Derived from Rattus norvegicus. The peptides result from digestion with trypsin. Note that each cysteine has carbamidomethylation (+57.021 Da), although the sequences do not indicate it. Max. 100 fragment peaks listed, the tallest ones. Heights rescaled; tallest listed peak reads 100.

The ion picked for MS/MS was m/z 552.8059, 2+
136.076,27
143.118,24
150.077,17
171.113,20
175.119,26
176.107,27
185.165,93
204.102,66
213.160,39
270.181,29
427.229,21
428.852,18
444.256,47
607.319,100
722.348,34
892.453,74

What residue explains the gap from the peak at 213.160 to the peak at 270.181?
Measured gap 57.021 versus residue mass 57.021: a match to glycine (G).

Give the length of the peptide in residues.
The peptide is 10 residues long.

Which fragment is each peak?
607.32 (y5) | 185.17 (a2) | 892.45 (y8) | 444.26 (y4) | 213.16 (b2) | 722.35 (y6) | 270.18 (b3) | 136.08 (immonium Y) | 175.12 (y1) | 143.12 (internal LG-28) | 427.23 (y4-17) | 171.11 (internal LG)

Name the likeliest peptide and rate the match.
VLGIDYPATR (99%)